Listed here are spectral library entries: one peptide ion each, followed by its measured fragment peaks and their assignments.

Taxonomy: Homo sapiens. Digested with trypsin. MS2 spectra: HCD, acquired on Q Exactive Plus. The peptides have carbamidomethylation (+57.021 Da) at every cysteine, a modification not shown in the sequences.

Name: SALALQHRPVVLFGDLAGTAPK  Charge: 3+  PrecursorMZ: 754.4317
Peak: 244.166 / 100 (y2)
Peak: 120.081 / 80 (Imm-F)
Peak: 129.102 / 77 (y1-H2O)
Peak: 136.076 / 67
Peak: 272.159 / 60 (b3)
Peak: 147.113 / 44 (y1)
Peak: 159.076 / 38 (b2)
Peak: 175.119 / 38
Peak: 110.071 / 38 (Imm-H)
Peak: 343.197 / 34 (b4)
Peak: 131.081 / 32 (a2)
Peak: 802.953 / 28 (b15(2+))
Peak: 960.047 / 26 (y18(2+))
Peak: 219.113 / 26
Peak: 586.852 / 24 (b11(2+))
Peak: 829.451 / 24 (y9)
Peak: 130.087 / 24 (y1-NH3)
Peak: 839.474 / 24 (y16(2+))
Peak: 159.092 / 23
Peak: 537.313 / 23 (b10(2+))
Peak: 315.203 / 23 (y3)
Peak: 995.574 / 22 (y19(2+))
Peak: 191.117 / 22
Peak: 201.123 / 21
Peak: 976.515 / 21 (y10)
Peak: 226.154 / 20 (y2-H2O)
Peak: 199.181 / 19
Peak: 102.055 / 19
Peak: 185.165 / 19 (int. VL-CO)
Peak: 473.272 / 19 (y5)
Peak: 101.071 / 18 (Imm-Q)
Peak: 903.516 / 18 (y17(2+))
Peak: 185.128 / 17 (int. AL)
Peak: 325.186 / 16 (b4-H2O)
Peak: 157.133 / 16 (int. AL-CO)
Peak: 233.164 / 16
Peak: 228.133 / 15 (y5-H2O(2+))
Peak: 173.129 / 15
Peak: 143.118 / 15
Peak: 657.398 / 15 (y7)
Peak: 187.144 / 14
Peak: 904.003 / 14
Peak: 159.113 / 14
Peak: 155.081 / 14
Peak: 226.118 / 14
Peak: 1192.503 / 14
Peak: 643.388 / 14 (b12(2+))
Peak: 227.139 / 13 (y2-NH3)
Peak: 894.999 / 13 (b17(2+))
Peak: 723.911 / 13
Peak: 233.128 / 13
Peak: 770.944 / 12 (y15(2+))
Peak: 171.113 / 12
Peak: 977.499 / 12
Peak: 213.160 / 12 (int. VL)
Peak: 877.489 / 12 (b8)
Peak: 197.128 / 11 (int. PV)
Peak: 212.103 / 11
Peak: 456.282 / 11 (b5)
Peak: 276.166 / 11
Peak: 772.418 / 11 (y8)
Peak: 803.946 / 11
Peak: 183.150 / 11
Peak: 996.550 / 11
Probability correct: 0.99

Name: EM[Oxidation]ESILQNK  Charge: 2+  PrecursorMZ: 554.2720
Peak: 129.102 / 100 (y1-H2O)
Peak: 259.074 / 79 (b2-H2O)
Peak: 195.076 / 60
Peak: 502.298 / 60 (y4)
Peak: 261.155 / 51 (y2)
Peak: 167.081 / 46
Peak: 545.293 / 39
Peak: 147.113 / 36 (y1)
Peak: 372.187 / 35 (y3-NH3)
Peak: 457.139 / 34
Peak: 831.458 / 33 (y7)
Peak: 130.086 / 32 (y1-NH3)
Peak: 102.055 / 31 (a1)
Peak: 702.413 / 30 (y6)
Peak: 196.061 / 27
Peak: 197.128 / 26
Peak: 185.092 / 26
Peak: 110.071 / 26
Peak: 708.356 / 25
Peak: 371.203 / 23 (y3-H2O)
Peak: 389.214 / 23 (y3)
Peak: 175.119 / 21
Peak: 388.116 / 21 (b3-H2O)
Peak: 324.119 / 20
Peak: 215.139 / 19
Peak: 187.108 / 19
Peak: 615.383 / 18 (y5)
Peak: 213.087 / 18 (b2-CH4SO)
Peak: 244.092 / 18
Peak: 201.123 / 17
Peak: 284.160 / 17
Peak: 475.149 / 17 (b4-H2O)
Peak: 242.150 / 16
Peak: 807.423 / 16
Peak: 801.434 / 16
Peak: 277.085 / 15 (b2)
Peak: 120.081 / 14
Peak: 226.118 / 14
Peak: 203.102 / 14
Peak: 136.076 / 14
Peak: 258.145 / 13
Peak: 357.176 / 13
Peak: 225.122 / 13
Peak: 244.129 / 12 (y2-NH3)
Peak: 216.097 / 12
Peak: 199.071 / 12
Peak: 813.448 / 12 (y7-H2O)
Peak: 865.431 / 11
Peak: 226.083 / 11
Peak: 312.155 / 11
Peak: 173.128 / 11
Peak: 175.107 / 11
Peak: 288.203 / 11
Peak: 276.155 / 10
Peak: 411.150 / 10
Peak: 217.082 / 10
Peak: 185.165 / 10
Peak: 906.494 / 9
Peak: 752.346 / 9
Peak: 688.347 / 9
Peak: 178.050 / 9
Peak: 377.203 / 9
Peak: 157.097 / 9
Peak: 393.140 / 9
Probability correct: 0.99

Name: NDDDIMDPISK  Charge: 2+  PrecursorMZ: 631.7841
Peak: 444.281 / 100 (y4)
Peak: 690.347 / 41 (y6)
Peak: 234.144 / 40 (y2)
Peak: 230.077 / 37 (b2)
Peak: 129.102 / 35 (y1-H2O)
Peak: 460.130 / 23 (b4)
Peak: 559.308 / 22 (y5)
Peak: 202.082 / 21 (a2)
Peak: 136.076 / 19
Peak: 1033.482 / 18 (y9)
Peak: 184.071 / 18
Peak: 147.113 / 16 (y1)
Peak: 185.055 / 15
Peak: 183.149 / 14 (int. PI-CO)
Peak: 200.139 / 14
Peak: 175.119 / 14
Peak: 803.433 / 13 (y7)
Peak: 120.081 / 13
Peak: 918.460 / 13 (y8)
Peak: 110.071 / 11
Peak: 130.086 / 11 (y1-NH3)
Peak: 443.103 / 11 (b4-NH3)
Peak: 213.050 / 10 (b2-NH3)
Peak: 298.177 / 10 (int. PIS)
Peak: 346.086 / 9 (int. DDD)
Peak: 328.077 / 9 (b3-NH3)
Peak: 201.123 / 9 (int. IS)
Peak: 216.134 / 8 (y2-H2O)
Peak: 231.061 / 8 (int. DD)
Peak: 211.143 / 8 (int. PI)
Peak: 102.055 / 7
Peak: 556.307 / 7
Peak: 776.396 / 7
Peak: 613.331 / 7
Peak: 345.102 / 6 (b3)
Peak: 169.133 / 6
Peak: 101.071 / 6
Peak: 228.134 / 6
Peak: 442.120 / 6 (b4-H2O)
Peak: 426.078 / 6
Peak: 212.102 / 6
Peak: 237.122 / 5
Peak: 356.071 / 5
Peak: 322.139 / 5
Peak: 829.347 / 5
Peak: 528.193 / 5
Peak: 211.107 / 5
Peak: 167.045 / 5
Peak: 426.270 / 5 (y4-H2O)
Peak: 1158.491 / 5
Peak: 204.134 / 4
Peak: 185.164 / 4
Peak: 344.137 / 4
Peak: 326.171 / 4 (int. DPI)
Peak: 457.211 / 4 (int. IMDP)
Peak: 310.066 / 4
Peak: 199.179 / 4
Peak: 229.118 / 4 (int. DI)
Peak: 1132.515 / 4
Peak: 157.060 / 4
Peak: 347.227 / 4 (y3)
Peak: 1148.504 / 4 (y10)
Peak: 545.220 / 4
Peak: 212.067 / 4 (b2-H2O)
Probability correct: 0.99